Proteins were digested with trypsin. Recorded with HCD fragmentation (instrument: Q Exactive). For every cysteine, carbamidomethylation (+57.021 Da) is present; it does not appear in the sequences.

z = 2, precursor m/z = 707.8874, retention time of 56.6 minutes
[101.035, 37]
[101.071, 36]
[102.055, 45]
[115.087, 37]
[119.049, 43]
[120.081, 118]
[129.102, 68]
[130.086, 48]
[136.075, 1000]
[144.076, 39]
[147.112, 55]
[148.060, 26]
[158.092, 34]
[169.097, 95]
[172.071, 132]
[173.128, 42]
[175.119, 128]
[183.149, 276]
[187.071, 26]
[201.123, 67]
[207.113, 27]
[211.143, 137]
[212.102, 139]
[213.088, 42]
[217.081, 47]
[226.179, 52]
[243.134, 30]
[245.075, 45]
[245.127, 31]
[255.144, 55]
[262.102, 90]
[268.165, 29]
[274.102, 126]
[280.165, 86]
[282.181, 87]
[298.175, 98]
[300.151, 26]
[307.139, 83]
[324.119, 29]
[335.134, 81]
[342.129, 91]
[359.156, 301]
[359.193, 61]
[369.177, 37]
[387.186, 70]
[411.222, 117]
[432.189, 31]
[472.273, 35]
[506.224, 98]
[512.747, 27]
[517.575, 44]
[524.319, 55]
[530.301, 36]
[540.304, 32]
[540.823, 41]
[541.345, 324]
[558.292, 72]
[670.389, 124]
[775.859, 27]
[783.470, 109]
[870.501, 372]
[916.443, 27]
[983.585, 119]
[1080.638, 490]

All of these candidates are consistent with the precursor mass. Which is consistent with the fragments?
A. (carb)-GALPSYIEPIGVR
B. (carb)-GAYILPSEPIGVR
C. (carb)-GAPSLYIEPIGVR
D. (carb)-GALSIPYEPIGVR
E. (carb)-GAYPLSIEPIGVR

Selected: E, (carb)-GAYPLSIEPIGVR.

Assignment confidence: 0.85
What each peak is: 175.12 is y1 +R; 541.35 is y5; 670.39 is y6 +E; 783.47 is y7 +I; 870.50 is y8 +S; 983.59 is y9 +L; 1080.64 is y10 +P; 540.82 is y10++; 101.04 is b1 +(carb)-G; 172.07 is b2 +A; 335.13 is b3 +Y; 432.19 is b4 +P; 158.09 is y1-NH3; 524.32 is y5-NH3; 144.08 is a2; 307.14 is a3; 173.13 is int LS-CO; 183.15 is int PL-CO; 201.12 is int LS; 211.14 is int PL; 243.13 is int IE; 268.17 is int PIG; 280.17 is int PLS-H2O; 298.18 is int PLS; 540.30 is int PLSIE; 102.06 is imm(E); 136.08 is imm(Y)